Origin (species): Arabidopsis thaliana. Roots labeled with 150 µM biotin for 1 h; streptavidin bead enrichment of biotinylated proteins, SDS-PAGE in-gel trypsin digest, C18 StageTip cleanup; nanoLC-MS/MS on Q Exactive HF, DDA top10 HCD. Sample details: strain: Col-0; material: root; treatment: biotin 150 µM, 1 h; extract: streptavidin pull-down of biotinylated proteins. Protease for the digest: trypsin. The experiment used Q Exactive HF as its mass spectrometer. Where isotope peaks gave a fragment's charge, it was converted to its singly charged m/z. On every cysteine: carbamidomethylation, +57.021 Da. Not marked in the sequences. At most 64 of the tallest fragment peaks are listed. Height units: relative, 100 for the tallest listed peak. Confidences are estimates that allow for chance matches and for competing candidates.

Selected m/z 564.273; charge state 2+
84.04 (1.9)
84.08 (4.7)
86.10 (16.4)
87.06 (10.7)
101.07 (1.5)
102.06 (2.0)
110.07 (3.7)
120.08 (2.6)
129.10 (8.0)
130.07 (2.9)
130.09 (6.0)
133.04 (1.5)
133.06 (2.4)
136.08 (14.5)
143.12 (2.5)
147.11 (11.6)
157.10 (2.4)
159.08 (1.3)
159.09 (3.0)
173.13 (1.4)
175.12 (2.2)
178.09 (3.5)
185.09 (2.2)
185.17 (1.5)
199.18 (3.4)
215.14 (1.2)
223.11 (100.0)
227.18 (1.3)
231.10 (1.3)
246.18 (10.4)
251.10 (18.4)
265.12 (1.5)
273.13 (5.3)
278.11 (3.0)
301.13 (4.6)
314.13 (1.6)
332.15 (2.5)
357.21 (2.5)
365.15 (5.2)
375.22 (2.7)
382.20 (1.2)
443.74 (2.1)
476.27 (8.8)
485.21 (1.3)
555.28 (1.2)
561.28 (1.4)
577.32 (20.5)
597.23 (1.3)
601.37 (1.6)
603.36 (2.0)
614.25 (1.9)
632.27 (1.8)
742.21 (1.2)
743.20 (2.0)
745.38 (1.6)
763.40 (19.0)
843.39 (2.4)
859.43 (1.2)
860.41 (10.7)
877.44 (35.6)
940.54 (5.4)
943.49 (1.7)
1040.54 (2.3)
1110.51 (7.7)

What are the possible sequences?
1) SYNWTTEVK [99%]

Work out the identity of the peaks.
84.04 imm. E-H2O, 84.08 imm. K-NH3, 87.06 imm. N, 102.06 imm. E, 129.10 y1-H2O, 130.09 y1-NH3, 136.08 imm. Y, 147.11 y1, 159.09 imm. W, 223.11 a2, 231.10 TE internal, 246.18 y2, 251.10 b2, 273.13 NW-CO internal, 278.11 YN internal, 301.13 NW internal, 314.13 TTE-H2O internal, 332.15 TTE internal, 357.21 y3-H2O, 365.15 b3, 375.22 y3, 476.27 y4, 577.32 y5, 763.40 y6, 859.43 y7-H2O, 860.41 y7-NH3, 877.44 y7

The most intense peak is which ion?
Peak m/z 223.11 -> a2: the first 2 residues (SY), charge 1+, minus CO.

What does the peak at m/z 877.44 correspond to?
mz=877.44; ion=y7; description=the last 7 residues (NWTTEVK), charge 1+

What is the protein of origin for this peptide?
BAG family molecular chaperone regulator 7 (BAG7, Q9LVA0), residues 204 to 212 (not unique: other genes encoding it, 3).

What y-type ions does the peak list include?
y1, y2, y3, y4, y5, y6 and y7.